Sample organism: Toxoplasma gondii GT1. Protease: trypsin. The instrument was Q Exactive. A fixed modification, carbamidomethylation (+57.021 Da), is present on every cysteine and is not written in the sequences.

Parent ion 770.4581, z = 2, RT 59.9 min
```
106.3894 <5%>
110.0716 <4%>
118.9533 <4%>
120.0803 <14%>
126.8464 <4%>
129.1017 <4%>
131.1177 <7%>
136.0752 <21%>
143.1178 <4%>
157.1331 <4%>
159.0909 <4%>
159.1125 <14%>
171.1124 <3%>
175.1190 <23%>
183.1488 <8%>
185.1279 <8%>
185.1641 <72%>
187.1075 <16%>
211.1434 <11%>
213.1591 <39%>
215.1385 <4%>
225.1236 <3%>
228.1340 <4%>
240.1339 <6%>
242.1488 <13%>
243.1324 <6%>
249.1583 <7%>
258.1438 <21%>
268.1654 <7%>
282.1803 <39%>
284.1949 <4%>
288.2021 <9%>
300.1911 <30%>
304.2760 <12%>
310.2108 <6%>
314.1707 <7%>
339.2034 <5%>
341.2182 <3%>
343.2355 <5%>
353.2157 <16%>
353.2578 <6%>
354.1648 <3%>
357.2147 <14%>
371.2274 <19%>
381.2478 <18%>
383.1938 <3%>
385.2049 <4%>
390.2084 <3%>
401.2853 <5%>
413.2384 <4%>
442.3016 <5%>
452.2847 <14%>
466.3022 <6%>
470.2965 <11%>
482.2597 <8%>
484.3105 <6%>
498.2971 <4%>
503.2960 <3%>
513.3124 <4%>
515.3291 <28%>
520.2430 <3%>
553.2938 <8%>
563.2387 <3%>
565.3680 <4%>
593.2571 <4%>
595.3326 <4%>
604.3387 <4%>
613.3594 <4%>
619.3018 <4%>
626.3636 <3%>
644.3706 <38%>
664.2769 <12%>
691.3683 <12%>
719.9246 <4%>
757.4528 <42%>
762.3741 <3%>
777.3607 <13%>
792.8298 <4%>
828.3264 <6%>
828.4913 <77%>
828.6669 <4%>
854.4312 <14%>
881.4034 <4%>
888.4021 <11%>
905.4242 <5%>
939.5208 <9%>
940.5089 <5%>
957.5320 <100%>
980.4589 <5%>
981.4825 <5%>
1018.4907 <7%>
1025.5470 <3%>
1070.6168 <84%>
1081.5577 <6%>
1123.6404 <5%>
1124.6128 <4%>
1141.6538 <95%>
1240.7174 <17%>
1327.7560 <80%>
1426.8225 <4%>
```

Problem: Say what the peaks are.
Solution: 143.1178 (internal-VA-CO), 157.1331 (internal-AL-CO), 159.1125 (internal-VS-CO), 171.1124 (internal-VA), 175.1190 (y1), 185.1279 (internal-AL), 185.1641 (a2), 187.1075 (internal-VS), 213.1591 (b2), 215.1385 (internal-LE-CO), 225.1236 (internal-LE-H2O), 228.1340 (internal-NI), 240.1339 (internal-SVA-H2O), 243.1324 (internal-LE), 258.1438 (internal-SVA), 282.1803 (b3-H2O), 284.1949 (internal-VAL), 288.2021 (y2), 300.1911 (b3), 314.1707 (internal-ALE), 341.2182 (internal-NIL), 357.2147 (internal-VSVA), 371.2274 (internal-SVAL), 381.2478 (b4-H2O), 385.2049 (internal-ALEA), 401.2853 (y3), 413.2384 (internal-VALE), 442.3016 (a5), 452.2847 (b5-H2O), 470.2965 (b5), 498.2971 (y4-NH3), 515.3291 (y4), 565.3680 (b6-H2O), 626.3636 (y5-H2O), 644.3706 (y5), 757.4528 (y6), 828.4913 (y7), 939.5208 (y8-H2O), 940.5089 (y8-NH3), 957.5320 (y8), 1070.6168 (y9), 1123.6404 (y10-H2O), 1141.6538 (y10), 1240.7174 (y11), 1327.7560 (y12), 1426.8225 (y13)

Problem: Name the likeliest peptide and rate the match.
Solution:
* IVSVALEALENILR (99%)

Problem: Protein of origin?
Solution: Importin subunit alpha (TGGT1_252290, A0A125YIC7), residues 440 to 453.

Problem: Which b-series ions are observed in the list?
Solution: b2, b3 and b5.

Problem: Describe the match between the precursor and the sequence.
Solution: Theoretical m/z = 770.4589, thus error = -1.0 ppm.

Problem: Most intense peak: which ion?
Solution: The ion at m/z 957.5320 is y8, corresponding to the last 8 residues (EALENILR), charge 1+.